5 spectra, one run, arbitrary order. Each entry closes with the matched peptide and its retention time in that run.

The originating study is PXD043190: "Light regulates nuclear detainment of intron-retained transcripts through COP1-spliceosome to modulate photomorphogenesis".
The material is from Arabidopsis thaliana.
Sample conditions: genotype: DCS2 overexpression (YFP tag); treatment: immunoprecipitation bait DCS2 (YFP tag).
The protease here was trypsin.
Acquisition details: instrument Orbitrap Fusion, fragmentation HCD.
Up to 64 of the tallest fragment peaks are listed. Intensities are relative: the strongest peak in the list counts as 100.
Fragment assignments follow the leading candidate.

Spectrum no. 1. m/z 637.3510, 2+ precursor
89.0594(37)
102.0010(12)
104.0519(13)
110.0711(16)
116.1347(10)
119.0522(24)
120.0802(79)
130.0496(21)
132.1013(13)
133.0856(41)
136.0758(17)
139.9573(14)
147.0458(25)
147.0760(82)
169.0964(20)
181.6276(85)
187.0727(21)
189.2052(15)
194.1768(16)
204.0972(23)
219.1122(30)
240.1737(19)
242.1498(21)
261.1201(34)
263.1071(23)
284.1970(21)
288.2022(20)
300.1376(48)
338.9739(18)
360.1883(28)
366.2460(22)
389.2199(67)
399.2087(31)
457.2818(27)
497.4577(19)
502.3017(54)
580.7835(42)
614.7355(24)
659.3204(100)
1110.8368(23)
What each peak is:
104.05 immonium M
120.08 immonium F
130.05 y1-NH3
147.08 y1
169.10 int(PA)
187.07 y2-NH3
204.10 y2
219.11 b2
242.15 int(AIG)
261.12 y3
284.20 int(IGL)
300.14 int(PAM)
360.19 y4
389.22 b4
399.21 int(PAMV)
502.30 b5
659.32 y7
Best hit: FAIGLLPAMVGGQ
Probability correct: 99%
tR = 114.4 min

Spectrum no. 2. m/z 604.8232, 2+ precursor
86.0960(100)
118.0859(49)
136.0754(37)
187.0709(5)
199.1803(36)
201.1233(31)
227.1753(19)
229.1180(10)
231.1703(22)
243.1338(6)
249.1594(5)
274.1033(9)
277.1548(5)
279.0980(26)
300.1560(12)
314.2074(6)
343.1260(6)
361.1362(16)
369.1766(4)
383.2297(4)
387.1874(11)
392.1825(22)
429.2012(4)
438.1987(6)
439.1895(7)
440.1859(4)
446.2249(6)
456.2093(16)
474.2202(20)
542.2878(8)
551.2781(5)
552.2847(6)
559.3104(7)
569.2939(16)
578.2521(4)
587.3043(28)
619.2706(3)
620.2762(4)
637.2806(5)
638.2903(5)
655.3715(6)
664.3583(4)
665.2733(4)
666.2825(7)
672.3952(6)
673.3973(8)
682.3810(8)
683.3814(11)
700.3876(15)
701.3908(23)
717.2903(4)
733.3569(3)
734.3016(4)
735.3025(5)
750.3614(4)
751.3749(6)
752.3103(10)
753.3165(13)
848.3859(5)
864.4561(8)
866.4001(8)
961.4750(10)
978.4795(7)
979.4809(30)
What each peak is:
86.10 immonium L/I
118.09 y1
136.08 immonium Y
187.07 int(GE)
199.18 a2
201.12 int(LS)
227.18 b2
229.12 int(DI)
231.17 y2
243.13 int(EL)
249.16 int(LY-CO)
274.10 int(SGE)
277.15 int(LY)
279.10 int(YD)
300.16 int(GEL)
314.21 b3
361.14 int(SSGE)
383.23 b4-H2O
387.19 int(SGEL)
392.18 int(LYD)
559.31 a6
569.29 b6-H2O
587.30 b6
672.40 a7
682.38 b7-H2O
700.39 b7
978.48 b9
Best hit: LLSSGELYDIV
Probability correct: 99%
tR = 106.4 min

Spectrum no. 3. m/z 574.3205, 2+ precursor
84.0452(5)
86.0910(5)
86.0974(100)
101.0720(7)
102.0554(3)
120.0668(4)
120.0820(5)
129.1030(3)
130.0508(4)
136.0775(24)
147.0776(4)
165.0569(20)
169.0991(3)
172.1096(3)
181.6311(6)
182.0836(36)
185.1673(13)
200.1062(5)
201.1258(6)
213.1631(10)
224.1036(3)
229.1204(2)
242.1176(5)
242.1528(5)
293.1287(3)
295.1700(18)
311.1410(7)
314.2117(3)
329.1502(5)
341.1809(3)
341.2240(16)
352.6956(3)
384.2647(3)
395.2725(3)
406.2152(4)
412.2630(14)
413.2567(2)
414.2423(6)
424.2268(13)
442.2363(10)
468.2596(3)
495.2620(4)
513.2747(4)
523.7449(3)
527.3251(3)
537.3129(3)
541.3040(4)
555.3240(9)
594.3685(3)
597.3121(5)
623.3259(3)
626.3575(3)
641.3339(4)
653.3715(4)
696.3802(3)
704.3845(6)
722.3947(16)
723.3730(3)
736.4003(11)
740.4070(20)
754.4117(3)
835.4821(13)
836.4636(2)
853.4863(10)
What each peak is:
84.05 immonium Q-NH3
86.10 immonium L/I
101.07 immonium Q
136.08 immonium Y
169.10 int(AP)
172.11 int(QA-CO)
182.08 y1
185.17 a2
200.11 int(QA)
201.13 int(SI)
213.16 b2
242.12 int(PGS)
242.15 int(LQ)
295.17 y2
314.21 int(SII)
329.15 int(PGSS)
341.22 b3
384.26 a4
412.26 b4
442.24 int(PGSSI)
555.32 int(PGSSII)
653.37 b7
722.39 b8-H2O
723.37 b8-NH3
736.40 y7
740.41 b8
835.48 b9-H2O
836.46 b9-NH3
853.49 b9
Best hit: VLQAPGSSIIY
Probability correct: 99%
tR = 86.7 min

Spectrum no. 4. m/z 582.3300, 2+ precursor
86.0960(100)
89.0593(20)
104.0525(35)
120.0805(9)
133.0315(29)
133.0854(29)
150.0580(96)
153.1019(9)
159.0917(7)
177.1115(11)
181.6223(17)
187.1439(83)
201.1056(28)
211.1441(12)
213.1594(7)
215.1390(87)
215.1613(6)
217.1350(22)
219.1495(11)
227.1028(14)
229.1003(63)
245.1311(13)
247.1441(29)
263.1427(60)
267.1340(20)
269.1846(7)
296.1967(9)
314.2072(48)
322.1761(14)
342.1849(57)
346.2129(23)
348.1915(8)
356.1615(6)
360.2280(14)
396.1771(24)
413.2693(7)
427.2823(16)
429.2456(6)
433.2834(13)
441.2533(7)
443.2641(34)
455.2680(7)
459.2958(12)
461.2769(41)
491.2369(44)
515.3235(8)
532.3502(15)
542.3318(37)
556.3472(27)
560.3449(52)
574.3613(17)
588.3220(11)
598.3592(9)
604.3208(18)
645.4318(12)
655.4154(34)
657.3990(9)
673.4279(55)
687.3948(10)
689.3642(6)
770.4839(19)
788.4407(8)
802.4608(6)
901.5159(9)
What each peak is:
86.10 immonium L/I
104.05 immonium M
120.08 immonium F
150.06 y1
187.14 a2
201.11 int(PM-CO)
211.14 int(LP)
213.16 int(LV)
215.14 b2
219.15 int(VF-CO)
229.10 int(PM)
245.13 y2-H2O
247.14 int(VF)
263.14 y2
296.20 b3-H2O
314.21 b3
342.18 int(LPM)
346.21 int(VFV)
360.23 int(LVF)
433.28 a4
441.25 int(VLPM)
443.26 b4-H2O
455.27 int(LPMI)
459.30 int(LVFV)
461.28 b4
491.24 y4
532.35 a5
542.33 b5-H2O
560.34 b5
604.32 y5
645.43 a6
655.42 b6-H2O
673.43 b6
770.48 b7
901.52 b8
Best hit: TLVFVLPMIM
Probability correct: 99%
tR = 119.1 min

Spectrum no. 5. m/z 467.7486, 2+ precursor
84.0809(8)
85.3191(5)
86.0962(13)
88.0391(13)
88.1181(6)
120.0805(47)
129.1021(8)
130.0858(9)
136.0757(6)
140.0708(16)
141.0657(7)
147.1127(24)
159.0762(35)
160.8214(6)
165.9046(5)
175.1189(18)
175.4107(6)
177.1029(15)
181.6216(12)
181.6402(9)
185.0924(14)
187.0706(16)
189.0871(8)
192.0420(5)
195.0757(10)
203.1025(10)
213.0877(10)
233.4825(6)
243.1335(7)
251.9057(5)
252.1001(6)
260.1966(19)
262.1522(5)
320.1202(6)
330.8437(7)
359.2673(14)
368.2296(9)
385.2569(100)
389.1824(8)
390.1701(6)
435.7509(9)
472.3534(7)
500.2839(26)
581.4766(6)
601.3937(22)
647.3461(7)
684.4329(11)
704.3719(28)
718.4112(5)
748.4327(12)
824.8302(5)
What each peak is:
84.08 immonium K-NH3
86.10 immonium L/I
88.04 a1
129.10 y1-H2O
130.09 y1-NH3
147.11 y1
159.08 a2
187.07 b2
260.20 y2
359.27 y3
390.17 int(M(ox)EL)
435.75 p-CH4SO^2+
472.35 y4
601.39 y5
684.43 y6-CH4SO
748.43 y6
Best hit: DAM(ox)ELVLK
Probability correct: 99%
tR = 45.7 min